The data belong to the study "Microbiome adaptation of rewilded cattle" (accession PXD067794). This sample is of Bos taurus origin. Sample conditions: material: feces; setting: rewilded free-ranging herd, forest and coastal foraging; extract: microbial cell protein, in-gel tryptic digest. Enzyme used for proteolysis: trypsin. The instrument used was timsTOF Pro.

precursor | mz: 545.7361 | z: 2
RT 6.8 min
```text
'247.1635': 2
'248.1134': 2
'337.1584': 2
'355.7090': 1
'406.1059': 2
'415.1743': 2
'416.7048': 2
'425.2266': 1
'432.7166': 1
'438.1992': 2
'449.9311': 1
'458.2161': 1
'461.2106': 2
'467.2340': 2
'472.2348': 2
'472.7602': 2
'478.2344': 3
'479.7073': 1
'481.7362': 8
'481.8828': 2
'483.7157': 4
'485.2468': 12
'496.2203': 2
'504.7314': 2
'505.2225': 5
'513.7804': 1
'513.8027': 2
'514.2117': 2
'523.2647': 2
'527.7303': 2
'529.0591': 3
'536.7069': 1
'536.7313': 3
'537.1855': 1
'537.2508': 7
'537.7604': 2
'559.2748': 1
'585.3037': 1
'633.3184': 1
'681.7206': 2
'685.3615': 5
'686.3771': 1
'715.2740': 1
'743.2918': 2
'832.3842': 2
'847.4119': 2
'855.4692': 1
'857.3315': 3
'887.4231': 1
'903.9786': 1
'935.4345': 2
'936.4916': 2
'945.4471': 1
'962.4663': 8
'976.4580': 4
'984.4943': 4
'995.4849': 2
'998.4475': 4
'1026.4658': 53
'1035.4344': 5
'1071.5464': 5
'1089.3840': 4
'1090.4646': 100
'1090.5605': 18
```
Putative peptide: (-17.03)-QM(+15.99)M(+15.99)SIHNSK (90%)
Modified residues: cyclisation to pyroglutamate on the N-terminus, oxidation on M2 and oxidation on M3 | Elemental formula: C43H71N13O16S2 | Calculated monoisotopic mass: 1089.4583 Da | Mass error: -0.6 ppm | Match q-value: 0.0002
Annotated peaks: 406.11 -> b3+ | 416.70 -> y7++ | 467.23 -> y4-H2O+ | 485.25 -> y4+ | 536.73 -> precursor-H2O++ | 685.36 -> y6+ | 743.29 -> b6+ | 832.38 -> y7+ | 857.33 -> b7+ | 1090.46 -> precursor+